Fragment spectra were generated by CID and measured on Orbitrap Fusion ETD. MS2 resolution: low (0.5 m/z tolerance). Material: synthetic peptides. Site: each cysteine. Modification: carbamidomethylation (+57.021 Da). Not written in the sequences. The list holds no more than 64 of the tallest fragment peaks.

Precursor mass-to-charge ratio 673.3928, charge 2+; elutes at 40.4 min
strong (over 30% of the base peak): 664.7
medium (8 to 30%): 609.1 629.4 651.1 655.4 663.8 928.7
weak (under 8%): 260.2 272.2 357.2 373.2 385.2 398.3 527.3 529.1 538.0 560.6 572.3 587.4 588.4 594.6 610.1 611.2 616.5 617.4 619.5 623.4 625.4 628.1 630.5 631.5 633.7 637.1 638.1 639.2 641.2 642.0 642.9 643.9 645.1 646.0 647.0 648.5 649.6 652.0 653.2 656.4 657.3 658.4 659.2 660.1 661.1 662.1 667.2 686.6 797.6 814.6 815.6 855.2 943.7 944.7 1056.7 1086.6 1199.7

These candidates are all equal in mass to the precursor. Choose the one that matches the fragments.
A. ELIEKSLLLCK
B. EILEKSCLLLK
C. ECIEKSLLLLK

Which one? C, ECIEKSLLLLK.

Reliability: 99%
Interpreted peaks: 260.2 y2, 272.2 b2-H2O, 373.2 y3, 385.2 b3-H2O, 609.1 y10(2+), 664.7 precursor-H2O(2+), 686.6 y6, 797.6 y7-NH3, 814.6 y7, 815.6 y7 M+1, 943.7 y8, 944.7 y8 M+1, 1056.7 y9, 1086.6 b9